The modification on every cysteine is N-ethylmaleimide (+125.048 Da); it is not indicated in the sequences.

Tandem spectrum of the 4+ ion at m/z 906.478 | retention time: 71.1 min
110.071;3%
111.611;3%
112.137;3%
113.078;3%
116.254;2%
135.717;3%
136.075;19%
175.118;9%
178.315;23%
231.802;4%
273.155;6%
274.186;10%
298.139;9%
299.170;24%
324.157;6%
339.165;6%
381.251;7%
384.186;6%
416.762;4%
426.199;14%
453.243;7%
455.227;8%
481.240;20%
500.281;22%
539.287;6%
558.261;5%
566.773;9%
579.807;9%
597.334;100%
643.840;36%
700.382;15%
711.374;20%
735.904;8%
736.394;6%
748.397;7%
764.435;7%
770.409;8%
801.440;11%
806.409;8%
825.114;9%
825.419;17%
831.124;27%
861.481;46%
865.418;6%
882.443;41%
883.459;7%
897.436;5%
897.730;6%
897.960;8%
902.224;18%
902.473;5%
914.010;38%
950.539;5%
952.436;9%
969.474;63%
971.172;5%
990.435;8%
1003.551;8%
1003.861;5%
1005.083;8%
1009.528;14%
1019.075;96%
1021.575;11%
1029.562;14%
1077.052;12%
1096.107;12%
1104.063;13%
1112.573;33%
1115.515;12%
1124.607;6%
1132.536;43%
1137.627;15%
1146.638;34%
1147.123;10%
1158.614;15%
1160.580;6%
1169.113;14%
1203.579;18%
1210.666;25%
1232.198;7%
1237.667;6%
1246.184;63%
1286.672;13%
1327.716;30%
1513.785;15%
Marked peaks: y1 = 175.118 | y2 = 274.186 | y4 = 500.281 | y5 = 597.334 | y5^2 = 299.170 | y6 = 711.374 | y7 = 825.419 | y8 = 882.443 | y9 = 969.474 | y10 = 1132.536 | y10^2 = 566.773 | y11 = 1203.579 | y20^2 = 1077.052 | y21^2 = 1112.573 | y22^2 = 1169.113 | b4 = 481.240 | b7 = 748.397 | b8 = 861.481 | b10 = 1029.562 | b11 = 1158.614 | b11^2 = 579.807 | b12 = 1286.672 | b12^2 = 643.840 | b13^2 = 700.382 | b14^2 = 735.904 | b17^2 = 914.010 | b19^2 = 1019.075 | b21^2 = 1096.107 | b22^2 = 1146.638 | b23^2 = 1210.666 | b24^2 = 1246.184 | b24^3 = 831.124 | b25^2 = 1327.716 | b29^2 = 1513.785 | b29^3 = 1009.528 | y8-17 = 865.418 | y10-17 = 1115.515 | y10-17^2 = 558.261 | y21-17^2 = 1104.063 | b15-18^2 = 770.409 | b22-18^2 = 1137.627 | b24-17^2 = 1237.667 | a4 = 453.243 | parent-17^4 = 902.224 | int(PAE) = 298.139 | int(PPE) = 324.157 | int(PVAL) = 381.251 | int(PGTQ) = 384.186 | int(PAEQ) = 426.199 | int(PGTQA) = 455.227 | H immonium = 110.071 | Y immonium = 136.075 | parent-17^4 iso1 = 902.473
Putative peptide: IETHPVALPAEQLASIRPLPGTQAYSGNNPPEVR (prob. 0.99)
Mods: none
Molecular formula: C160H256N46O50
Monoisotopic mass: 3621.8903 Da
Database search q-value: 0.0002
Protein match: BY PROTMAP: gi|472587995|gb|EMS25491.1| mitochondrial ribosomal small-subunit protein Mrp51 [Rhodosporidium toruloides NP11] gi|647401502|emb|CDR47792.1| RHTO0S15e01926g1_1 [Rhodosporidium toruloides] (FGENESH: predicted gene_7.453, A0A0K3CHU2)
Organism: Rhodotorula toruloides
Precursor neutral mass: 3621.883 Da
Residues whose order the peaks leave open: I1-H4, P5-A7, P9-A10, S15-R17, P18-L19, P20-G21, P31-E32

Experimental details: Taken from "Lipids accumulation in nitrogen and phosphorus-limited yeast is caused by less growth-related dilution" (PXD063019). The study's record names Yarrowia lipolytica and Rhodotorula toruloides. Recorded for this sample: strain: IFO0880; material: cells; method: label-free data-dependent acquisition, Orbitrap Fusion Lumos. For digestion, trypsin was used. Fragmentation was done with HCD.